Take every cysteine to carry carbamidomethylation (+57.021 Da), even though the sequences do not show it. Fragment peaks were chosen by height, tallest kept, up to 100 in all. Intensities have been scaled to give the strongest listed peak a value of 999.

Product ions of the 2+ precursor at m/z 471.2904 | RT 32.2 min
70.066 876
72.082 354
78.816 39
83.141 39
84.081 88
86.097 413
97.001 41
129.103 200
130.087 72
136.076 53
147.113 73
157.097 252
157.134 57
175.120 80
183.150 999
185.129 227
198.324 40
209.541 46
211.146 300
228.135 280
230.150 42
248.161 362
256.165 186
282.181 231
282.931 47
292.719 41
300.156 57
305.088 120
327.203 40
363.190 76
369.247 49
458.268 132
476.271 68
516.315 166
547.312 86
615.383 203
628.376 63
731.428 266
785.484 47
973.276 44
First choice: VGAVVILDR
Confidence: medium
Next best: none found
Annotation:
175.120	y1
516.315	y4
615.383	y5
785.484	y7
157.097	b2
228.135	b3
327.203	b4
129.103	a2
72.082	immonium V
86.097	immonium L/I

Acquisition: The specimen is from Sordaria macrospora. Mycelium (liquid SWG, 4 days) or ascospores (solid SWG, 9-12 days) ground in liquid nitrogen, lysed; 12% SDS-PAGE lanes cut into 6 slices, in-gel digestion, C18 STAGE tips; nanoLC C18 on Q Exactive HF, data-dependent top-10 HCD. The sample: genotype: wild type; medium: SWG medium. The peptides come from proteins digested with trypsin. The mass spectrometer used was Q Exactive HF, with HCD as the fragmentation method.